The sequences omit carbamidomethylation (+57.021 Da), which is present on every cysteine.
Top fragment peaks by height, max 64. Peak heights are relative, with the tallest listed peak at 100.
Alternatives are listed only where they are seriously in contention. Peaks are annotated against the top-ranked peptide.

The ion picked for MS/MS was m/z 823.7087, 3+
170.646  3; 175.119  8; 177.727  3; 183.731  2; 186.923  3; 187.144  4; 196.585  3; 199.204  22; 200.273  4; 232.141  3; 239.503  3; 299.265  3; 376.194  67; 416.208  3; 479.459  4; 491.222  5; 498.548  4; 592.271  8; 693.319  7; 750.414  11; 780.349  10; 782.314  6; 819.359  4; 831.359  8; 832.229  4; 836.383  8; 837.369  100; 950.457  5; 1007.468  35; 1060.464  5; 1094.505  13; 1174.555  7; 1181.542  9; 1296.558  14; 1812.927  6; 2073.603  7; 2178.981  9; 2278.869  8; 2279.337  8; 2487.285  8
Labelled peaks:
m/z 837.369: y9
m/z 376.194: y4
m/z 1007.468: y11
m/z 1296.558: y14
m/z 1094.505: y12
m/z 780.349: y8
m/z 1181.542: y13
m/z 175.119: y1
m/z 831.359: b8
m/z 592.271: y6
m/z 836.383: b17-H2O^2
m/z 693.319: y7
m/z 491.222: y5
m/z 950.457: y10
m/z 1060.464: b10
m/z 819.359: y9-H2O
m/z 232.141: y2
Candidate: KNNSSNGEQTLDSSGIGSTTN(deam)GSGR, firm, 99%
Mods: deamidation on N21; Calculated mass: 2468.1011 Da; Mass error: +1.3 ppm; Backbone bonds with an ion: 15 of 24; Order taken from the database: K1-E8, Q9-T10, G22-S23

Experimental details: Organism of origin: Schistosoma mansoni. Sample details: material: esophageal fragment; time: adult, 45 days after mouse infection. Enzyme used for proteolysis: trypsin.